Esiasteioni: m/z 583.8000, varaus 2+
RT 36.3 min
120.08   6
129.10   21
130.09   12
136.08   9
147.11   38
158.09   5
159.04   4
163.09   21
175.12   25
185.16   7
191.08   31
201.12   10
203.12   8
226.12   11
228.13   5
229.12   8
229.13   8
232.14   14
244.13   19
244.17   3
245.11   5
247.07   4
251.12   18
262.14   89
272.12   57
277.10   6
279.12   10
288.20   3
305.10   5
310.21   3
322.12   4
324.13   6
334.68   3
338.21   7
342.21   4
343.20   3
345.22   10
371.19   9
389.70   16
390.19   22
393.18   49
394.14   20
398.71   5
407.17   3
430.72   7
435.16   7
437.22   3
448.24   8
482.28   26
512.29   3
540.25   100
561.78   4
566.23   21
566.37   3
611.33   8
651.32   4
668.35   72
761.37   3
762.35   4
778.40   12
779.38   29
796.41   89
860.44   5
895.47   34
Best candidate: [Carbamyl]-DLVQGEHLGR (0.99)
Mods: carbamylation on the N-terminus; Molecular formula: C48H79N17O17; Precursor error: +1.3 ppm; Bond coverage: 9 of 9; Organism: Homo sapiens; Stretches of unproven order: none
Peaks accounted for:
- y1-NH3, 158.09
- b1, 159.04
- y1, 175.12
- internal-VQ, 228.13
- y2, 232.14
- a2, 244.13
- b2, 272.12
- internal-GEH, 324.13
- y6^2, 334.68
- a3, 343.20
- y3, 345.22
- b3, 371.19
- y7-H2O^2, 389.70
- y7-NH3^2, 390.19
- y7^2, 398.71
- internal-GEHL, 437.22
- y8^2, 448.24
- y4, 482.28
- y5, 611.33
- y6-NH3, 651.32
- y6, 668.35
- y7-H2O, 778.40
- y7-NH3, 779.38
- y7, 796.41
- y8, 895.47

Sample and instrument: The sample is from Homo sapiens. Sample conditions: clinical group: histologically normal; time: adult; material: CD4+ T cells; extract: basic reversed-phase peptide fractionation; method: basic reversed-phase fractionation, LTQ Orbitrap Elite; fraction: 22. Digested with trypsin. Fragmentation by HCD.